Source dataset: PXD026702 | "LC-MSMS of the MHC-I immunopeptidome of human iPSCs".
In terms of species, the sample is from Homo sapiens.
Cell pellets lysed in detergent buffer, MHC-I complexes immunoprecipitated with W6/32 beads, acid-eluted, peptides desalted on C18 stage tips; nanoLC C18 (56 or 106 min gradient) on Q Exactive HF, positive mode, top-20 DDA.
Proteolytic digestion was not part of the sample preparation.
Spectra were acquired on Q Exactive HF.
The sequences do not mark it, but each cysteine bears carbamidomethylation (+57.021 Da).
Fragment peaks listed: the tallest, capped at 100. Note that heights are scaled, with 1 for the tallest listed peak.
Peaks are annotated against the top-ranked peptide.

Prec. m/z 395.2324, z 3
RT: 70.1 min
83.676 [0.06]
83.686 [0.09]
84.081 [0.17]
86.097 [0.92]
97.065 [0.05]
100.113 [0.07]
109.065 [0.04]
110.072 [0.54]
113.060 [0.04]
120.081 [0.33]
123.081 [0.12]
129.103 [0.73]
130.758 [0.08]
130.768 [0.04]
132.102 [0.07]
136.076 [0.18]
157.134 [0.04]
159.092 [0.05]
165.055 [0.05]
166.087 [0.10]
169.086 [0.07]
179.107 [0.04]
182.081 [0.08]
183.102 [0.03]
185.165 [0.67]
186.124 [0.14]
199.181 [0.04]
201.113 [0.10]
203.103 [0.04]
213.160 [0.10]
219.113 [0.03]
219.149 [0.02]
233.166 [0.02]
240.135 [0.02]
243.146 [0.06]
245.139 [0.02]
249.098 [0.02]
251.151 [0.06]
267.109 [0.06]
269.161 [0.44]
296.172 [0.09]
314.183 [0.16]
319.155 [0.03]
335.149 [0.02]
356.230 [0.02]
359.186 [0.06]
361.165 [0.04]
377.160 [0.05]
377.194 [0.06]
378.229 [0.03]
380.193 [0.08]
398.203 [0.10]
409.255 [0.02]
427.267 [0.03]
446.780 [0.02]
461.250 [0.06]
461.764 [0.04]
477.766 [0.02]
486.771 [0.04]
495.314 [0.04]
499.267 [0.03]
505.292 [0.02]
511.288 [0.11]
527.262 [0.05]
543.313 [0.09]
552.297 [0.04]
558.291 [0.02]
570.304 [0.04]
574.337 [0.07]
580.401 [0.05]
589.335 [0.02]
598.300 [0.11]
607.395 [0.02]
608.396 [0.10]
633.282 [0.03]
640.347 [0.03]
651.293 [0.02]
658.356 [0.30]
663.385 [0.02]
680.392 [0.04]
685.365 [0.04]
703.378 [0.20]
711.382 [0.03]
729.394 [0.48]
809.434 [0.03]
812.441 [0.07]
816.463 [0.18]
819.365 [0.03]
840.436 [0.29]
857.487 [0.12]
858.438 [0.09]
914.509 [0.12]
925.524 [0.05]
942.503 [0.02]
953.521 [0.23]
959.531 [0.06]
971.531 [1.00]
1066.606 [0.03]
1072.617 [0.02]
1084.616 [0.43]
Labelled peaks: 971.531 -> y9+ | 86.097 -> L/I immonium | 185.165 -> a2+ | 110.072 -> H immonium | 729.394 -> y6+ | 269.161 -> y2+ | 1084.616 -> y10+ | 120.081 -> F immonium | 658.356 -> y5+ | 953.521 -> y9-H2O+ | 84.081 -> K-NH3 immonium | 314.183 -> int(GGKA) | 186.124 -> int(GK) | 857.487 -> y7+ | 914.509 -> y8+ | 511.288 -> y4+ | 398.203 -> y3+ | 213.160 -> b2+ | 380.193 -> y3-H2O+ | 132.102 -> y1+ | 267.109 -> int(EH) | 243.146 -> int(GGK) | 251.151 -> y2-H2O+ | 527.262 -> int(FLEH) | 1066.606 -> y10-H2O+ | 711.382 -> y6-H2O+ | 640.347 -> y5-H2O+ | 219.113 -> int(AF) | 249.098 -> int(EH-H2O) | 219.149 -> b5-H2O++ | 356.230 -> int(LGGK)
Top candidate: VLGGKAFLEHL - confident
Modified residues: none; Source protein: Centrosomal protein of 76 kDa (CEP76, Q8TAP6); Protein positions: 112-122; Protein's organism: Homo sapiens; Observed mass: 1182.675 Da; Order taken from the database: none